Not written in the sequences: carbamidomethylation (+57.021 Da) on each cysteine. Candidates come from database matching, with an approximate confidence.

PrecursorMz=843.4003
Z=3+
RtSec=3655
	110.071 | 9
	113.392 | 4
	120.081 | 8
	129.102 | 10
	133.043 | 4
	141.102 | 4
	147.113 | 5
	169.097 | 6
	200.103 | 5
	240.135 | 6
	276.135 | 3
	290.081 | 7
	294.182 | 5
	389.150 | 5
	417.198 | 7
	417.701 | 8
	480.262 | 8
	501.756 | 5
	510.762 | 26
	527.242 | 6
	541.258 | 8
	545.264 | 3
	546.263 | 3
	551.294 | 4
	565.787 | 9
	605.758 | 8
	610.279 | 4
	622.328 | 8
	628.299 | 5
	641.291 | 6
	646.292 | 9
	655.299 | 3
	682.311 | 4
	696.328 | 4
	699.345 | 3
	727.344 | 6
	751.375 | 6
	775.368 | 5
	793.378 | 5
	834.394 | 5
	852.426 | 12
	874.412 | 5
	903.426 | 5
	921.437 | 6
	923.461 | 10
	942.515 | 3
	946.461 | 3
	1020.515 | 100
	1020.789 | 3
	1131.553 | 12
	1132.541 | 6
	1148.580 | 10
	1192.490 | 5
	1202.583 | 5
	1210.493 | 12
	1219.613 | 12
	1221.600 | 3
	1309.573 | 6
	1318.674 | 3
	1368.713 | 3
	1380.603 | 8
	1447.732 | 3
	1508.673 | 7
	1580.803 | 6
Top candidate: EKESATFQCEVAQPATEAAWFK [0.99]
Molecular formula: C112H166N28O37S | Calculated monoisotopic mass: 2527.1689 Da | Error: +4.0 ppm | Bonds covered: 17 of 21 | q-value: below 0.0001 | Protein match: Obscurin (Obscn, A2AAJ9) | Observed mass: 2527.179 Da
Assigned peaks: 1020.515 y9 | 510.762 y9 2+ | 1219.613 y11 | 852.426 y7 | 1210.493 b10 | 1131.553 y10-NH3 | 129.102 y1-H2O | 923.461 y8 | 1148.580 y10 | 565.787 y10-H2O 2+ | 646.292 b6 | 622.328 y5 | 605.758 b10 2+ | 120.081 immonium F | 1380.603 b12 | 480.262 y3 | 290.081 int. CE | 1508.673 b13 | 527.242 b5-H2O | 240.135 b2-H2O | 751.375 y6 | 1309.573 b11 | 921.437 b8 | 169.097 int. PA | 200.103 int. AQ | 501.756 y9-H2O 2+ | 628.299 b6-H2O | 903.426 b8-H2O | 294.182 y2 | 793.378 b7 | 1192.490 b10-H2O | 1202.583 y11-NH3 | 389.150 int. CEV | 775.368 b7-H2O | 147.113 y1 | 141.102 int. PA-CO | 551.294 y4 | 133.043 immonium C(cam) | 276.135 int. FQ | 1318.674 y12 | 1447.732 y13 | 545.264 b5 | 655.299 b11 2+

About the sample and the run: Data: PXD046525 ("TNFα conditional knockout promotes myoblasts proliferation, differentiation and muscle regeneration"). Sample species: Mus musculus. Sample conditions: material: primary myoblasts; genotype: floxed control (Tnf flox); time: 2 days differentiation; extract: nuclear protein fraction. Digestion of the proteins employed trypsin. The instrument in this experiment was Orbitrap Exploris 480; ions were fragmented by HCD.